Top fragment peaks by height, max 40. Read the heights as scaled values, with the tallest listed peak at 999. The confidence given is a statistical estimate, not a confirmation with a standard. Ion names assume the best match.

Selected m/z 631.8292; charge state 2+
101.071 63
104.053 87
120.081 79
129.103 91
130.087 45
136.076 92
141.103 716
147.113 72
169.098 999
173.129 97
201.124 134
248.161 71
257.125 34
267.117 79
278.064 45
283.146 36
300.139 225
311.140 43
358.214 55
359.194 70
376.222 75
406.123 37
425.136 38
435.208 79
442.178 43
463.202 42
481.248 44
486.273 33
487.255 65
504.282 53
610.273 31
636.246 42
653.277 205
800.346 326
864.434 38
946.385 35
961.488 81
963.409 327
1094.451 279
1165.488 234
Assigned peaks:
| m/z | ion |
|---|---|
| 147.113 | y1 +K |
| 864.434 | y8 |
| 961.488 | y9 +P |
| 481.248 | y9^2 |
| 201.124 | b2 +SL |
| 129.103 | y1-H2O |
| 130.087 | y1-NH3 |
| 173.129 | a2 |
Top hit: SLTPC(+45.99)VLELGGK, probability 0.90
Elemental formula: C54H95N13O17S2; Precursor mass error: +2.2 ppm; Cleavages seen: 4 of 11; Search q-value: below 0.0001

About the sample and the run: The sample under study is from Saccharomyces cerevisiae. The sample: material: mitochondria; method: Orbitrap Exploris 480, DDA positive mode. Enzyme used for proteolysis: trypsin.